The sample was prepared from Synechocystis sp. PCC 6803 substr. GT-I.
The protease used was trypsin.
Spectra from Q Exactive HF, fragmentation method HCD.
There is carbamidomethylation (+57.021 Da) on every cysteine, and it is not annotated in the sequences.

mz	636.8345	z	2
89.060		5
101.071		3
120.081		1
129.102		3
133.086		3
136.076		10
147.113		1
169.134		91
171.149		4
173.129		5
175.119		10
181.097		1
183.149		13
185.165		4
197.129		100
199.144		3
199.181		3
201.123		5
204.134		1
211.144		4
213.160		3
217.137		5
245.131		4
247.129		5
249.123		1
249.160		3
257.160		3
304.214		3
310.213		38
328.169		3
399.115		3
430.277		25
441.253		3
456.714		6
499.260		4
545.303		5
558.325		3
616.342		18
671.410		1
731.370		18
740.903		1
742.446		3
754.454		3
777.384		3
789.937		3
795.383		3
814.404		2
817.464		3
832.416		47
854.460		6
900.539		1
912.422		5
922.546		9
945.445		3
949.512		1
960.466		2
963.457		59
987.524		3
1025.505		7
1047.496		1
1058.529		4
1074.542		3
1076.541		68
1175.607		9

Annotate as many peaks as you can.
175.119 [y1 +R], 430.277 [y4 +GVV], 545.303 [y5 +D], 616.342 [y6 +A], 731.370 [y7 +D], 832.416 [y8 +T], 963.457 [y9 +M], 1076.541 [y10 +I], 1175.607 [y11 +V], 197.129 [b2 +PV], 310.213 [b3 +I], 441.253 [b4 +M], 257.160 [y2-NH3], 814.404 [y8-H2O], 945.445 [y9-H2O], 1058.529 [y10-H2O], 169.134 [a2], 171.149 [int VV-CO], 185.165 [int VI-CO], 199.144 [int VV], 213.160 [int VI], 217.137 [int IM-CO], 245.131 [int IM]

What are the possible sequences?
PVIMTDADGVVR
ID confidence: very strong, 99%

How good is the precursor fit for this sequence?
By calculation the m/z is 636.8345, which means an error of +0.1 ppm.

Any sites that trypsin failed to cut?
Count: 0.

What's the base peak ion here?
m/z 197.129: b2, the first 2 residues (PV), charge 1+.